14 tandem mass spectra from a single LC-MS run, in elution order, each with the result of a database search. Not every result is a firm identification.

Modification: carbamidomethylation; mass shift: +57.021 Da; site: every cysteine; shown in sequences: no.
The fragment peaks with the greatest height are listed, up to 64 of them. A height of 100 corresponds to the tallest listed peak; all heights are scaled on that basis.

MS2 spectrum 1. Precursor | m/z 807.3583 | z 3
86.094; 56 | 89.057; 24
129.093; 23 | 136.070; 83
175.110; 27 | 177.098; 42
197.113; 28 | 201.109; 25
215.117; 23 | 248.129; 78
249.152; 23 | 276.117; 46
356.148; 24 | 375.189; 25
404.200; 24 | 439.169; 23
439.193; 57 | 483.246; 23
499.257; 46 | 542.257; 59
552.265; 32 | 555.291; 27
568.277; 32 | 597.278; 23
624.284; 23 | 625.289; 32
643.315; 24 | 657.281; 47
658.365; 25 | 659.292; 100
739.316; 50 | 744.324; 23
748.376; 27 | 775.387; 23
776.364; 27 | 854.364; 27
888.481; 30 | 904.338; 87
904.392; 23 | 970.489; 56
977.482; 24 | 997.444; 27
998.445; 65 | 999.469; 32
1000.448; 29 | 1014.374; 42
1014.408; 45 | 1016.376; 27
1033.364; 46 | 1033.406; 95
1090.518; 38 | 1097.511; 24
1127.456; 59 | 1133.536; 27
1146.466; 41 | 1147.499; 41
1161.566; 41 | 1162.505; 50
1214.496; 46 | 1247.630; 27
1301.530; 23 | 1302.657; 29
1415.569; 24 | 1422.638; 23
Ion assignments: 86.09 imm L/I | 215.12 y2-NH3 | 499.26 b4 | 659.29 b5 | 739.32 b6-NH3 | 1016.38 y8-NH3 | 1033.41 y8 | 1146.47 y9 | 1422.64 y11
Sequences that fit:
#1 RLNDCPIEYLLESCDFYGR - probable, 90%
Bond coverage: 5 of 18

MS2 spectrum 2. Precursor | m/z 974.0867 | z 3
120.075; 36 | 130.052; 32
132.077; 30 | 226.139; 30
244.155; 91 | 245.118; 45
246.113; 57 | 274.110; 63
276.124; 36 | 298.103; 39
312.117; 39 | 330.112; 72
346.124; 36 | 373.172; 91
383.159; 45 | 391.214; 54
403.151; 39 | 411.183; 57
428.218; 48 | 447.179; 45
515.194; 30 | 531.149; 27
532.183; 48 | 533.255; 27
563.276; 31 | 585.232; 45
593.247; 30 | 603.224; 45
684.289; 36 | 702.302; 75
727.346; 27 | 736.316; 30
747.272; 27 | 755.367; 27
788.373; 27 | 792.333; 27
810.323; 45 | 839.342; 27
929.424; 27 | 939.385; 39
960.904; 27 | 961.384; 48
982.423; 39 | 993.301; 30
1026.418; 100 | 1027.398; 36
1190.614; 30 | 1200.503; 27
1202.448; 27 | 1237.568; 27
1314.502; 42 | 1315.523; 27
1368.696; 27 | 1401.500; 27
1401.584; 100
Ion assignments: 245.12 y4-NH3^2 | 585.23 b5-H2O | 684.29 b6-H2O | 702.30 b6 | 792.33 y7-H2O | 929.42 b8 | 939.39 y8 | 960.90 y17^2 | 1026.42 y9 | 1200.50 y11 | 1314.50 y12 | 1401.58 y13
Sequences that fit:
#1 SWEEAVLNAPFQFSNSSSECGSDFPK - probable, 90%
Bond coverage: 8 of 25

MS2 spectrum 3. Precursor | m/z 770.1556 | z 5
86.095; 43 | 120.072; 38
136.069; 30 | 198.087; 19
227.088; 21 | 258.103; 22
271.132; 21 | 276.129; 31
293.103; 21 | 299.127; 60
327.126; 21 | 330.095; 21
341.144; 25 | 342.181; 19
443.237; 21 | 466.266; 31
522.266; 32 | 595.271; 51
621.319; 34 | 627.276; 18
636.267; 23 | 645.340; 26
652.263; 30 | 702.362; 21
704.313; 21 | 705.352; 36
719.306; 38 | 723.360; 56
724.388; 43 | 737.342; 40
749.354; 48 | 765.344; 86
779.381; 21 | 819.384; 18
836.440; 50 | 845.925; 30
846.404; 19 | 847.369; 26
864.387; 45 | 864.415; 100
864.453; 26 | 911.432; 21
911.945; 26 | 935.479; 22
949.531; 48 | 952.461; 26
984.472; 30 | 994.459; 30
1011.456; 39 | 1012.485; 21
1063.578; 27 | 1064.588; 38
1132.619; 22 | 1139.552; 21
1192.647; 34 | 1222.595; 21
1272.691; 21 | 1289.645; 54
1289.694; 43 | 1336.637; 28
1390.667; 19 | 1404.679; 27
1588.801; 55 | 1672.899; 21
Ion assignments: 86.10 imm L/I | 341.14 NPE internal | 466.27 y7-H2O^2 | 522.27 b5 | 645.34 y10^2 | 702.36 y11^2 | 705.35 y5-H2O | 723.36 y5 | 765.34 b7 | 836.44 y14-H2O^2 | 846.40 b8-H2O | 864.42 b8 | 949.53 y7 | 952.46 y16-CH4SO^2 | 984.47 y16^2 | 994.46 b9-NH3 | 1011.46 y17-NH3^2 | 1063.58 y8 | 1139.55 b10 | 1192.65 y9 | 1222.60 b11-H2O | 1289.69 y10 | 1336.64 b12-NH3 | 1588.80 y13
Sequences that fit:
#1 IGVHDNEVFQTLYYEAMM(+15.99)TGQNPENLIEQYRK - possible, 50%
#2 IGVHDNEVFQTLYYEAM(+15.99)MTGQNPENLIEQYRK - possible, 40%
Localization is not certain.
Taxon: Helicobacter pylori

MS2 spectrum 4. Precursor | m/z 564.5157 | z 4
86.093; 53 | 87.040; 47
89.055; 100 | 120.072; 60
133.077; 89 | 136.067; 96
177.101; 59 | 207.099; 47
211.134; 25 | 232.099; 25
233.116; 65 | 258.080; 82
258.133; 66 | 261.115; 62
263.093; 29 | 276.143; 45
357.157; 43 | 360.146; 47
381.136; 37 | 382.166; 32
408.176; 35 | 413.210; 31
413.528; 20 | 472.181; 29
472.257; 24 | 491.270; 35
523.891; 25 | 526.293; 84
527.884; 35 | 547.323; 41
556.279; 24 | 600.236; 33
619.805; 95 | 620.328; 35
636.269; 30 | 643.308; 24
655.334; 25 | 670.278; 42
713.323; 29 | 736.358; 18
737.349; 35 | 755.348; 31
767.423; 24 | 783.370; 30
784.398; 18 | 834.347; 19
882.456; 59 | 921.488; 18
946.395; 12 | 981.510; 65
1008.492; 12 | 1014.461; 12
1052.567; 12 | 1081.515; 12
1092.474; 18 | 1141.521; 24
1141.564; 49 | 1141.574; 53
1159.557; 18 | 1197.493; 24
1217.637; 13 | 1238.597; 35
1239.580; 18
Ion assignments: 86.09 imm L/I | 413.21 y3 | 491.27 y8^2 | 526.29 y4 | 619.81 y10^2 | 655.33 y11^2 | 767.42 y6 | 783.37 b6 | 882.46 y7 | 981.51 y8 | 1141.56 y9 | 1238.60 y10
Sequences that fit:
#1 FDIPYFYAPCVDQILHEK - probable, 90%
Bond coverage: 9 of 17
Taxon: Helicobacter pylori

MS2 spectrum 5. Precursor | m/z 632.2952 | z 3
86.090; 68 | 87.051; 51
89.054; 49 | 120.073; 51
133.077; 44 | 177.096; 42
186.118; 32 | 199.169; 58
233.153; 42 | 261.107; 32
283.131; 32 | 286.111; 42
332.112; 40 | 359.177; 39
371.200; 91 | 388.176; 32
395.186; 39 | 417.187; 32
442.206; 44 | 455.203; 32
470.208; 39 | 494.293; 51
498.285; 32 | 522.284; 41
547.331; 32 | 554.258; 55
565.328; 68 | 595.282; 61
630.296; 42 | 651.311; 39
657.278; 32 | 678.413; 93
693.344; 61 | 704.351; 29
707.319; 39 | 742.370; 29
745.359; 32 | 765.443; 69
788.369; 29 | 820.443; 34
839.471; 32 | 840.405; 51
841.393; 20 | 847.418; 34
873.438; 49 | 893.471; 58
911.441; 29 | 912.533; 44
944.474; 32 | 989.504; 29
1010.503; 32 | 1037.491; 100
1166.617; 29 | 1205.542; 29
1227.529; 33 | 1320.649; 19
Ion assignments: 494.29 y4 | 565.33 y5 | 595.28 b6 | 678.41 y6 | 765.44 y7
Sequences that fit:
#1 FAYGGVCNNFSIASFLK - probable, 90%
Bond coverage: 5 of 16

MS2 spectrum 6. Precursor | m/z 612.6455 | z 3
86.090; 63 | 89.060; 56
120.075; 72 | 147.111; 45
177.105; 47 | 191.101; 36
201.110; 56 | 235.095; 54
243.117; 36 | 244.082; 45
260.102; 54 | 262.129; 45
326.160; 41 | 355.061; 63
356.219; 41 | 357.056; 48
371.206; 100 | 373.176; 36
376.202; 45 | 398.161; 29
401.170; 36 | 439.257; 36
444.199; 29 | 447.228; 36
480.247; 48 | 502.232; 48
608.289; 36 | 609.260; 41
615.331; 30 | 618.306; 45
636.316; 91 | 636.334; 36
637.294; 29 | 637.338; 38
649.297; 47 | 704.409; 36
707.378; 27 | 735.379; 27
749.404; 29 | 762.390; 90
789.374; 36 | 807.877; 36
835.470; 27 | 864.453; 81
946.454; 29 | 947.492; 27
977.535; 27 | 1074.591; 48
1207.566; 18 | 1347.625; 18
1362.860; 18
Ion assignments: 147.11 y1 | 260.10 b2 | 502.23 b4 | 636.33 y6 | 762.39 b6 | 864.45 y8 | 977.54 y9 | 1074.59 y10
Sequences that fit:
#1 MQLELFPIDLPYASAK - probable, 90%
Bond coverage: 7 of 15

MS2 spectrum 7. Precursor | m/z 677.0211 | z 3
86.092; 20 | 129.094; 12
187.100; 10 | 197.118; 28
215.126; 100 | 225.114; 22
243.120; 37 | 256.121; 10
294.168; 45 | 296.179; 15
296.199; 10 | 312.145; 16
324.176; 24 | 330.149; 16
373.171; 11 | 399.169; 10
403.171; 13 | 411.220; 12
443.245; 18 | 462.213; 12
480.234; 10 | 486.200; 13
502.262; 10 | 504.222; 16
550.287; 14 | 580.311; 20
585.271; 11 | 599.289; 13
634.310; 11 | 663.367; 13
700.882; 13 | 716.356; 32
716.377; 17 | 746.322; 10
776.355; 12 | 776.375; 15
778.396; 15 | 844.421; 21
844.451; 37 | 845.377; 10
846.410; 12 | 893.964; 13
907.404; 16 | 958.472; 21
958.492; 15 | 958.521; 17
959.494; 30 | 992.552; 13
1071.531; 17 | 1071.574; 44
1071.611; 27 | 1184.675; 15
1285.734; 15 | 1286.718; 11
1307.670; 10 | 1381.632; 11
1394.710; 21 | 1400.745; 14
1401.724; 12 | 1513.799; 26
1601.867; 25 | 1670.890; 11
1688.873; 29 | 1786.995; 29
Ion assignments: 411.22 b4-H2O | 700.88 y12^2 | 716.38 y6 | 844.45 y15^2 | 958.49 y8 | 958.52 b9 | 1071.57 y9 | 1071.61 b10 | 1184.68 b11 | 1285.73 y11 | 1400.75 y12 | 1513.80 y13 | 1670.89 y15-NH3
Sequences that fit:
#1 EIVSSLDTILLEHGIDFK - probable, 90%
Bond coverage: 8 of 17
Taxon: Helicobacter pylori

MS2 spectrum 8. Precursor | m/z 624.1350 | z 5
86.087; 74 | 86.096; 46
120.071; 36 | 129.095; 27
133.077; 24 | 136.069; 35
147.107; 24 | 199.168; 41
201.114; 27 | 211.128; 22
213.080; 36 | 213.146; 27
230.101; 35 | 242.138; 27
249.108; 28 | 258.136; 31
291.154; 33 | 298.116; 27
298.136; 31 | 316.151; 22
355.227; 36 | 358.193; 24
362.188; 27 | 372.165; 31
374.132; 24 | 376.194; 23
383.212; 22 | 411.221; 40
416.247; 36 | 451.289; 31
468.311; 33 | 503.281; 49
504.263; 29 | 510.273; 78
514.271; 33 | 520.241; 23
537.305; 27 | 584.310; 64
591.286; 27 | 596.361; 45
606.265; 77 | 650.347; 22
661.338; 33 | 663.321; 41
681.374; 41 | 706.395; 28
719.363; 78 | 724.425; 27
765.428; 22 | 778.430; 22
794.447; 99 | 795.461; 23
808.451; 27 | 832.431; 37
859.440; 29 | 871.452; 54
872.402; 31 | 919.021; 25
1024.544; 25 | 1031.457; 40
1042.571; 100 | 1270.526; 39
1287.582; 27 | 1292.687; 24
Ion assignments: 86.10 imm L/I | 355.23 b3 | 451.29 b4-NH3 | 468.31 b4 | 606.27 y6 | 681.37 PIILDE internal | 724.43 b6 | 778.43 b7-NH3 | 795.46 b7 | 832.43 y8 | 1024.54 y10-H2O | 1042.57 y10
Sequences that fit:
#1 QILIQQALGSNDPIVYAHLPIILDEASGK - probable, 90%
Bond coverage: 7 of 28
Taxon: Helicobacter pylori

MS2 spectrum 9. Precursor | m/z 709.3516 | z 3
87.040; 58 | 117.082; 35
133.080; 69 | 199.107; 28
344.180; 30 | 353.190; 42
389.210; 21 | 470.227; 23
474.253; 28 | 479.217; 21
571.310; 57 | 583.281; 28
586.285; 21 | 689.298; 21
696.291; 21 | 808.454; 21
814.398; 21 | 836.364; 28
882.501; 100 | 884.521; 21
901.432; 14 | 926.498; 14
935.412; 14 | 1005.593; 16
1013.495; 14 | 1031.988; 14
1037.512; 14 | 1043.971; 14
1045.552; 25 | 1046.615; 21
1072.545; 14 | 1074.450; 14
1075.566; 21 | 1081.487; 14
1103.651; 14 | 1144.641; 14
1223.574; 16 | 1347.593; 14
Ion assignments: 479.22 b4 | 571.31 y5 | 882.50 y8 | 1045.55 y9 | 1144.64 y10
Sequences that fit:
#1 SYLDDLFQVYPTIPEGLR - probable, 90%
Bond coverage: 5 of 17

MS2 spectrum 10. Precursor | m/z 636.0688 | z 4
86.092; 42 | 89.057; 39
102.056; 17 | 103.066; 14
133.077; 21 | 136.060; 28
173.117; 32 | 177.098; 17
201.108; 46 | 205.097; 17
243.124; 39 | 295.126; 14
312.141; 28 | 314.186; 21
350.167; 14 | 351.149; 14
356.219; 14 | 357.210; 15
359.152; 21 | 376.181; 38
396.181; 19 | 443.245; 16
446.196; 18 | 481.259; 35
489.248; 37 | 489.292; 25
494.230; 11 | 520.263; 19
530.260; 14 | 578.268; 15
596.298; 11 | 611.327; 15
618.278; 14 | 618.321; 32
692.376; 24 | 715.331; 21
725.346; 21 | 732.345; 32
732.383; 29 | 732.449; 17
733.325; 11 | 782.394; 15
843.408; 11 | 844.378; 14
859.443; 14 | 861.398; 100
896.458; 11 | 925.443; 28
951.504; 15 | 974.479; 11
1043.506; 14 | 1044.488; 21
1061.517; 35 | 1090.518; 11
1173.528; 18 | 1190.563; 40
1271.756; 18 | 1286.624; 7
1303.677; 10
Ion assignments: 443.25 b4 | 596.30 PPSNIS internal | 618.32 y5 | 715.33 y6-NH3 | 732.35 y6 | 843.41 y7-H2O | 844.38 y7-NH3 | 861.40 y7 | 925.44 b9 | 974.48 y8 | 1043.51 y9-H2O | 1044.49 y9-NH3 | 1061.52 y9 | 1173.53 y10-NH3 | 1190.56 y10 | 1286.62 y11-NH3
Sequences that fit:
#1 SLLESPPSNISLLESLENEISNR - probable, 90%
Bond coverage: 8 of 22

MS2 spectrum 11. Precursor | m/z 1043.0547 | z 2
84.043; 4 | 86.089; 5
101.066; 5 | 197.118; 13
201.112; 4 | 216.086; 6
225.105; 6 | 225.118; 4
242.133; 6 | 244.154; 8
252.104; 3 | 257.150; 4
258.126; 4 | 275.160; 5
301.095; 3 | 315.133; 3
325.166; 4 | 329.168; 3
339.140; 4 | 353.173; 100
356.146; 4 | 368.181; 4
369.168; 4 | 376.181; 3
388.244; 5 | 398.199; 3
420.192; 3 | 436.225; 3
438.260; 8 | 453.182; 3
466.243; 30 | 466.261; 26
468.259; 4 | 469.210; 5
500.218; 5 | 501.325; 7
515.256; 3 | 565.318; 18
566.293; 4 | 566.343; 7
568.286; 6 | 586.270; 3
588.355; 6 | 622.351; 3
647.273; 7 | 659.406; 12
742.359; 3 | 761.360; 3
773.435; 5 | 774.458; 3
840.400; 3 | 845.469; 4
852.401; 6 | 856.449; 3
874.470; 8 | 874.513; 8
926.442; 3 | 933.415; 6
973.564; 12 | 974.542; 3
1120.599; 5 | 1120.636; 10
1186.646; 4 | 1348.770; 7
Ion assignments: 84.04 a1 | 466.26 b4 | 622.35 b6 | 659.41 y6 | 852.40 b8 | 874.51 y8 | 973.56 y9 | 1120.64 y10 | 1348.77 y12
Sequences that fit:
#1 (-17.03)-QIQLVGDDLFVTNASLLQK - possible, 45%
#2 (-17.03)-QIQLVGDDLFVTNASILQK - possible, 45%
These differ only by I and L, which have the same mass.

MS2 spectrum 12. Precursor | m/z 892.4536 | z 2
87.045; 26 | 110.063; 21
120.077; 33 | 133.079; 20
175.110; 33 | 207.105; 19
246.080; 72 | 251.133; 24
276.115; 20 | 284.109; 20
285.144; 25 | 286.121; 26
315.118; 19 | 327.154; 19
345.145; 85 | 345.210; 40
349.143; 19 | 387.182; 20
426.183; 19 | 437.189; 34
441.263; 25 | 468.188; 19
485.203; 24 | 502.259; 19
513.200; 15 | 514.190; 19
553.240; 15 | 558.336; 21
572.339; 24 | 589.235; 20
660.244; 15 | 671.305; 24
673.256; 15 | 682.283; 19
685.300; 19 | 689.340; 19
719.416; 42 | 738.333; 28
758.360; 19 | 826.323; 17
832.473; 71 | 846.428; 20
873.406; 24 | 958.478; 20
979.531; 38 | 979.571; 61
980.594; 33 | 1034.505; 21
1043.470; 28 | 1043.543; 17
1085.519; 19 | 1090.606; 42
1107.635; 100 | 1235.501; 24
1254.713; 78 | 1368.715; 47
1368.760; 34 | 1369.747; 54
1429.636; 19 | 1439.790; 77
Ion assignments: 327.15 b3-H2O | 719.42 y6 | 979.57 y8 | 1090.61 y9-NH3 | 1107.64 y9 | 1254.71 y10 | 1368.76 y11 | 1439.79 y12
Sequences that fit:
#1 VNMANFQFLFNLGLR - possible, 60%
#2 MNVANFQFLFNLGLR - unlikely, 30%
More than one sequence is compatible with the scan.

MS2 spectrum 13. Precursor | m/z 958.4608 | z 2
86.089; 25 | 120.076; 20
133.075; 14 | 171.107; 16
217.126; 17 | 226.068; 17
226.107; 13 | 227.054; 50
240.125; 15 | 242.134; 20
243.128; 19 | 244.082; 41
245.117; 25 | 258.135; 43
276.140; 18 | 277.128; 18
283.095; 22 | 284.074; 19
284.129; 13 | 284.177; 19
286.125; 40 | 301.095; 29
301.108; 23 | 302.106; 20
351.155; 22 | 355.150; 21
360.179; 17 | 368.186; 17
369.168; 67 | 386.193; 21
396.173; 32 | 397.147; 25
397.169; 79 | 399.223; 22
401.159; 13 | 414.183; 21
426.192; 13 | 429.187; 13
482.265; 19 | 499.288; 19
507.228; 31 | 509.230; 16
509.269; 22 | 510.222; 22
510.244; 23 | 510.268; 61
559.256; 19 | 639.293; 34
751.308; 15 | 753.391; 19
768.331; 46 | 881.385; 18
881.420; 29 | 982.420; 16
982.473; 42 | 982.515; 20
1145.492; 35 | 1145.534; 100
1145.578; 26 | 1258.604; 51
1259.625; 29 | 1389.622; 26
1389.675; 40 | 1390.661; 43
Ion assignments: 301.11 b3 | 397.17 b4-NH3 | 399.22 DGLL internal | 509.27 b5-H2O | 510.24 y4 | 639.29 y5 | 751.31 y6-NH3 | 753.39 b7-H2O | 768.33 y6 | 881.42 y7 | 982.47 y8 | 1145.53 y9 | 1258.60 y10 | 1259.63 b11-H2O | 1389.68 y11
Sequences that fit:
#1 QDGLLMIYTLEESFEK - probable, 90%
Bond coverage: 9 of 15
Taxon: Helicobacter pylori

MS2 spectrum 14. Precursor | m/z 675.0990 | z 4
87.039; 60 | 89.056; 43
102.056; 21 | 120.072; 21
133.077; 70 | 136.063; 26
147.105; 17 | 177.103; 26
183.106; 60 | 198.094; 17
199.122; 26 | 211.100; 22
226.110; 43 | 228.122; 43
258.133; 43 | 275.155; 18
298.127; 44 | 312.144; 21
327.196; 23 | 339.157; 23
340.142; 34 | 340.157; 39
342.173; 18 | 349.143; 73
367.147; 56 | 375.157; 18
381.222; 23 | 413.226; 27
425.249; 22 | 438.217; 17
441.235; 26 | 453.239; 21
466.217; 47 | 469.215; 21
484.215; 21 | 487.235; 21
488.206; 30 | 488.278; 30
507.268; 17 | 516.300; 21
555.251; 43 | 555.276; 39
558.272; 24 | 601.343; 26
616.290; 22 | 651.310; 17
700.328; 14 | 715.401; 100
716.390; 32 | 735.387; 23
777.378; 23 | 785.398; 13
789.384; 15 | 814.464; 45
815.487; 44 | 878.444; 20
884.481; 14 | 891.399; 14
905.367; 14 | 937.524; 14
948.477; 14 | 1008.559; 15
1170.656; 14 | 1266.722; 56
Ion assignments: 466.22 b5-H2O | 488.28 y4 | 555.28 b6 | 715.40 y6 | 814.46 y7 | 1266.72 y11
Sequences that fit:
#1 (-17.03)-QVSSVALNPFELYPQNLVNLNVQK - possible, 60%
#2 none of these - possible, 40%

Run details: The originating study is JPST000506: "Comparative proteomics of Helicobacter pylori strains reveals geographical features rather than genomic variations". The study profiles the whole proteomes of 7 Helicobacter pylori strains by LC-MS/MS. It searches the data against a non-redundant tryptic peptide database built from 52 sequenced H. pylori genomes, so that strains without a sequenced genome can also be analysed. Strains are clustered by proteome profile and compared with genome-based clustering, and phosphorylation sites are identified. Sample conditions: organism: Helicobacter pylori. The proteins were cleaved with trypsin.